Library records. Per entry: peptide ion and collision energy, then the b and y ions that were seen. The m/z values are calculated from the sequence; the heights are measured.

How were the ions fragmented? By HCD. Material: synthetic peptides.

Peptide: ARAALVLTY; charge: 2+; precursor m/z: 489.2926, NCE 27
mz[796.504]=400 <b8>
mz[695.456]=999 <b7>
mz[582.372]=649 <b6>
mz[483.304]=120 <b5>
mz[398.756]=140 <b8²⁺>
mz[396.213]=30 <y3>
mz[370.220]=10 <b4>
mz[348.232]=40 <b7²⁺>
mz[291.690]=20 <b6²⁺>
mz[283.129]=559 <y2>
mz[182.081]=470 <y1>

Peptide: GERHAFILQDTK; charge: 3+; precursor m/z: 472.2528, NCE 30
mz[935.520]=30 <y8>
mz[924.505]=120 <b8>
mz[864.483]=140 <y7>
mz[811.421]=290 <b7>
mz[717.414]=500 <y6>
mz[698.337]=619 <b6>
mz[604.330]=849 <y5>
mz[584.299]=310 <b10²⁺>
mz[551.268]=509 <b5>
mz[526.785]=80 <b9²⁺>
mz[491.246]=260 <y4>
mz[480.231]=380 <b4>
mz[468.263]=20 <y8²⁺>
mz[462.756]=230 <b8²⁺>
mz[406.214]=579 <b7²⁺>
mz[363.187]=170 <y3>
mz[359.211]=40 <y6²⁺>
mz[349.672]=969 <b6²⁺>
mz[343.172]=140 <b3>
mz[276.138]=460 <b5²⁺>
mz[248.160]=999 <y2>
mz[240.619]=260 <b4²⁺>
mz[187.071]=30 <b2>
mz[147.113]=250 <y1>

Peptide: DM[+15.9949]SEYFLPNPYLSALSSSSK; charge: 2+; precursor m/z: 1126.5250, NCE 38
mz[1463.774]=70 <y14>
mz[1350.690]=619 <y13>
mz[1253.637]=60 <y12>
mz[1139.594]=809 <y11>
mz[1042.542]=50 <y10>
mz[879.478]=370 <y9>
mz[766.394]=679 <y8>
mz[732.391]=70 <y14²⁺>
mz[679.362]=320 <y7>
mz[642.208]=180 <b5>
mz[608.325]=410 <y6>
mz[495.241]=450 <y5>
mz[479.144]=370 <b4>
mz[408.209]=270 <y4>
mz[350.102]=310 <b3>
mz[321.177]=170 <y3>
mz[263.070]=999 <b2>
mz[234.145]=120 <y2>
mz[147.113]=110 <y1>

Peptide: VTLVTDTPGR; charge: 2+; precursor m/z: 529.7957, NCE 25
mz[959.516]=51 <y9>
mz[858.468]=381 <y8>
mz[745.384]=484 <y7>
mz[646.315]=999 <y6>
mz[545.268]=216 <y5>
mz[514.324]=21 <b5>
mz[480.261]=103 <y9²⁺>
mz[430.241]=185 <y4>
mz[429.738]=165 <y8²⁺>
mz[413.276]=165 <b4>
mz[373.196]=21 <y7²⁺>
mz[329.193]=93 <y3>
mz[323.661]=21 <y6²⁺>
mz[314.207]=227 <b3>
mz[201.123]=268 <b2>